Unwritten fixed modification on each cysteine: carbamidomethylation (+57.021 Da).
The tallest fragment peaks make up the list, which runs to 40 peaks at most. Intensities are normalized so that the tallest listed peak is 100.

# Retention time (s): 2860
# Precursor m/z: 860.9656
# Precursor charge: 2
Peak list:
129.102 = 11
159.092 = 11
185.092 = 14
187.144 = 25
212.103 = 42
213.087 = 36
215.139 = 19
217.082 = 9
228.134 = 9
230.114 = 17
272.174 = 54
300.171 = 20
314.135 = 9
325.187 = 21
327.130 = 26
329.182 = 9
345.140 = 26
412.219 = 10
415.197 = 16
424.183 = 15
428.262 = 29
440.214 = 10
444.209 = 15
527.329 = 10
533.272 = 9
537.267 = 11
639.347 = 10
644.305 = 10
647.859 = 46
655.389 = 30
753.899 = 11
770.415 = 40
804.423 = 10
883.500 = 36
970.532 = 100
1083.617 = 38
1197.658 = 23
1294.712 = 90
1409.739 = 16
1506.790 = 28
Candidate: ITPDPNLSIDQVGVPR
P(correct): 99%
Modifications: none | Elemental formula: C75H125N21O25 | Explained intensity: 86% | Cleavages seen: 13 of 15 | Species: Homo sapiens | Stretches of unproven order: G13-V14, P15-R16
Fragment annotation: PD-CO internal = 185.092, a2 = 187.144, PN internal = 212.103, PD internal = 213.087, b2 = 215.139, NL internal = 228.134, y2 = 272.174, TPD internal = 314.135, PNL internal = 325.187, DPN internal = 327.130, PNLS internal = 412.219, PDPN internal = 424.183, y4 = 428.262, DPNL internal = 440.214, SIDQ internal = 444.209, y5 = 527.329, PDPNL internal = 537.267, y12-NH3^2 = 639.347, y12^2 = 647.859, y6 = 655.389, y14^2 = 753.899, y7 = 770.415, y15^2 = 804.423, y8 = 883.500, y9 = 970.532, y10 = 1083.617, y11 = 1197.658, y12 = 1294.712, y13 = 1409.739, y14 = 1506.790

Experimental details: Material from Homo sapiens was analysed. Conditions of this sample: clinical group: histologically normal; time: adult; material: monocytes; extract: basic reversed-phase peptide fractionation; method: basic reversed-phase fractionation, LTQ Orbitrap Elite; fraction: 13. Fragmentation: HCD.